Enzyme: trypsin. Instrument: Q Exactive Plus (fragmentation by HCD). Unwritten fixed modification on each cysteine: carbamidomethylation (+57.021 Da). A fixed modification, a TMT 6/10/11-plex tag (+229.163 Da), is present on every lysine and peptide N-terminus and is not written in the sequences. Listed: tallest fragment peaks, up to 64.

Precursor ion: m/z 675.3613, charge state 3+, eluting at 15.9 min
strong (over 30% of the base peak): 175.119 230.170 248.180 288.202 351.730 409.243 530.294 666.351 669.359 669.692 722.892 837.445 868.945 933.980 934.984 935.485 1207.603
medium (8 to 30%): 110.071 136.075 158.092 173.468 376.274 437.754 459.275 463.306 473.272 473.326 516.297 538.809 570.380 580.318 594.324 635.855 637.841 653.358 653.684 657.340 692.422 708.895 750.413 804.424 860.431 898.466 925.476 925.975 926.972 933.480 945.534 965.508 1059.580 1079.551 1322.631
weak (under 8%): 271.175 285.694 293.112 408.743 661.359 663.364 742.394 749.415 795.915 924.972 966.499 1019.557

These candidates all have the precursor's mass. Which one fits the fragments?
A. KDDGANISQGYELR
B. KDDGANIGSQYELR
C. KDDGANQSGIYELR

C

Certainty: confident
Peak assignments: y1 at 175.119; y2 at 288.202; y6 at 750.413; y7 at 837.445; y8 at 965.508; y9 at 1079.551; y11 at 1207.603; y12 at 1322.631; b2(2+) at 351.730; b3(2+) at 409.243; b4(2+) at 437.754; b5 at 945.534; b5(2+) at 473.272; b6 at 1059.580; b6(2+) at 530.294; b7(2+) at 594.324; b8(2+) at 637.841; b9(2+) at 666.351; b10(2+) at 722.892; b11(2+) at 804.424; b12(2+) at 868.945; y1-NH3 at 158.092; y2-NH3 at 271.175; b9-H2O(2+) at 657.340; b11-NH3(2+) at 795.915; b12-NH3(2+) at 860.431; precursor-H2O(3+) at 669.359; precursor-NH3(3+) at 669.692; internal-YE at 293.112; immonium Y at 136.075; intact tag at 230.170